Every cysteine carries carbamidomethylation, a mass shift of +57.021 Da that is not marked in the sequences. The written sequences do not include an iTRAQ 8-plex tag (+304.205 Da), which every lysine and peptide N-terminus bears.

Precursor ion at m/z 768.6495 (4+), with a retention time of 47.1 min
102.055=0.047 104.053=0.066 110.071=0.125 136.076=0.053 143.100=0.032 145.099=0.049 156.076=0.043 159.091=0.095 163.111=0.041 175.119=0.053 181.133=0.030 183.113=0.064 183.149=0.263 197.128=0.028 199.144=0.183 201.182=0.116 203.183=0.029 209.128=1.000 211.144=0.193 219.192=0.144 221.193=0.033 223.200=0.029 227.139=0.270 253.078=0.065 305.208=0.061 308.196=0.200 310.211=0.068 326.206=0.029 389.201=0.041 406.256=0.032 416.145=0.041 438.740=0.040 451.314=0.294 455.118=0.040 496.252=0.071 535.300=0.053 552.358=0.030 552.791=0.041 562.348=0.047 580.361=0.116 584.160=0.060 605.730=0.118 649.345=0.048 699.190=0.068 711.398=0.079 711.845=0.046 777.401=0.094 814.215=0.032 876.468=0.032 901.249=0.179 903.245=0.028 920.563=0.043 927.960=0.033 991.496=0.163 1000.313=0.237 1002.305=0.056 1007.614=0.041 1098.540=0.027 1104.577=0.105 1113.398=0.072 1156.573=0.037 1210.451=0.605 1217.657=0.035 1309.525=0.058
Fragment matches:
mz,ion
102.055,Imm-E
104.053,Imm-M
110.071,Imm-H
136.076,Imm-Y
305.208,cleaved tag
406.256,b1+
451.314,y1+
535.300,b2+
562.348,y2-H2O+
580.361,y2+
649.345,b3+
711.398,y3+
711.845,y10++
777.401,b4+
876.468,b5+
927.960,y14++
991.496,b6+
1098.540,y17++
1104.577,b7+
1156.573,y8+
1217.657,b8+
Top hit: TENQVDLLVVYAHEGGTTEMEK
Chance of being right: 99%
Elemental formula: C119[13C]14H215N33[15N]2O45S
Monoisotopic mass: 3070.5742 Da
Precursor mass error: -1.7 ppm
Bond coverage: 13 of 21
Species: Penaeus vannamei
Neutral mass: 3070.569 Da
Order not shown by the fragments: V9-A12, H13-E14, G15-E19

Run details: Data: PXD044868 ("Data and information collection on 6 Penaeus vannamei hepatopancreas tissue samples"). The sample under study is from Penaeus vannamei. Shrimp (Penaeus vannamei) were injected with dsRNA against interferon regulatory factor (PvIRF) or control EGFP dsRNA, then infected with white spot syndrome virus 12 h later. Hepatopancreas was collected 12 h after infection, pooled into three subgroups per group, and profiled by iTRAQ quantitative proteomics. Conditions of this sample: material: hepatopancreas; treatment: white spot syndrome virus infection; time: 12 h post infection. The proteins had been digested by trypsin. Instrument for these spectra: Q Exactive HF.